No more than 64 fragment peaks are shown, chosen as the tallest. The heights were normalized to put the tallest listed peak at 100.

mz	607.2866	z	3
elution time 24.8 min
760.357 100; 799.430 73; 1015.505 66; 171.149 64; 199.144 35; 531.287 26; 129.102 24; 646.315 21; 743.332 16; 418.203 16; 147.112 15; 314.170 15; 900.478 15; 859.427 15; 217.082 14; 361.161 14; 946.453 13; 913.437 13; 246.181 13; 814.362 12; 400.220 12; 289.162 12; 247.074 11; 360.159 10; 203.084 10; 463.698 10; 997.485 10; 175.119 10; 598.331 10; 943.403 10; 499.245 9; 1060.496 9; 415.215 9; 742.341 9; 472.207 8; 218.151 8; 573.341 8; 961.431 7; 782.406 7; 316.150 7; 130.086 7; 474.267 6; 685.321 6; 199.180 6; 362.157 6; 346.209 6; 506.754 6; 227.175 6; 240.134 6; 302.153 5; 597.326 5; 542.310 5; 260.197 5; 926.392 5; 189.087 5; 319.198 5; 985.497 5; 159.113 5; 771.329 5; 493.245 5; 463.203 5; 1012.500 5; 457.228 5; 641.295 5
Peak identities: {"y1": 175.119, "y2": 289.162, "y3": 418.203, "y4": 531.287, "y5": 646.315, "y7": 859.427, "y8": 946.453, "b7": 760.357, "b9": 961.431, "b10": 1060.496, "b2-NH3": 240.134, "b6-H2O": 641.295, "b7-H2O": 742.341, "b9-H2O": 943.403, "b9-H2O++": 472.207, "b15-H2O++": 814.362}
Sequence: QKADDTTNSVNDLENR - 99%
Theoretical neutral mass: 1818.8344 Da
Mass error: +2.0 ppm
Cleavages seen: 9 of 15
Source protein: Laminin subunit beta-2 (100123956, A0A7M7H7N2)
Position in protein: 1658-1673
Species: Nasonia vitripennis
Residues whose order the peaks leave open: Q1-T7

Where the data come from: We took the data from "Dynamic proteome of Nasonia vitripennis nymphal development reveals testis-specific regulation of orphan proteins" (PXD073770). The specimen is from Nasonia vitripennis. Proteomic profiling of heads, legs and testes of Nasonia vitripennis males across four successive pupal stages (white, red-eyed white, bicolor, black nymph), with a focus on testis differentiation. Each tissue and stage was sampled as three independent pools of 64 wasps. Cleaved with trypsin. Note that the instrument was Q Exactive HF.